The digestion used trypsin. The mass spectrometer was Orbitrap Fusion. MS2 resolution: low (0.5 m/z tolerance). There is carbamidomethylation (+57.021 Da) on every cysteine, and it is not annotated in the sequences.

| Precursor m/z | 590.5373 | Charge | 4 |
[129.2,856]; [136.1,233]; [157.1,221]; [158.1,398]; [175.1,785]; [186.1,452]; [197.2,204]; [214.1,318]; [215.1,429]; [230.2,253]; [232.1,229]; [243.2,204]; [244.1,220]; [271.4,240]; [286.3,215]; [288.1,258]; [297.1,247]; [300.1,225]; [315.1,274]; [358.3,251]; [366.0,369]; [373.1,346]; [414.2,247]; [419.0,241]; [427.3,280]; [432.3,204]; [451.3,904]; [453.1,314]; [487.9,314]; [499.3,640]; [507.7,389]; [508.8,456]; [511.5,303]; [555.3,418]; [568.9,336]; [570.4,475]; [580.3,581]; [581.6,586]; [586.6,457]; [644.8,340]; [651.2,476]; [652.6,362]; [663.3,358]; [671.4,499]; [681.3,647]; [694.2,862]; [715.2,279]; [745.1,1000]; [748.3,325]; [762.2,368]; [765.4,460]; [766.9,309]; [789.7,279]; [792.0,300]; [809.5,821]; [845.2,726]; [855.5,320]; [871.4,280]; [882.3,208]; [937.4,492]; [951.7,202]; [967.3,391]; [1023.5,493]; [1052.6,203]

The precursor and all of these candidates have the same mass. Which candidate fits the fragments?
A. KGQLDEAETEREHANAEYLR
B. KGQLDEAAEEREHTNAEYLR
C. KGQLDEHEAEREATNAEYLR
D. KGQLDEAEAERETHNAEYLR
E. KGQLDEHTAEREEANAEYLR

Candidate A.

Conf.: firm
Labelled peaks: {"imm. Y": 136.1, "y1-H2O": 157.1, "y1": 175.1, "b2": 186.1, "a3": 286.3, "y2": 288.1, "b3-NH3": 297.1, "y7²⁺": 419.0, "b4": 427.3, "y3": 451.3, "y4": 580.3, "y5": 651.2, "b6": 671.4, "b12²⁺ or y11²⁺": 694.2, "y12²⁺": 745.1, "b13²⁺": 762.2, "y6": 765.4, "y13²⁺": 809.5, "y14²⁺": 845.2, "b8": 871.4, "y16²⁺": 967.3, "y17²⁺": 1023.5}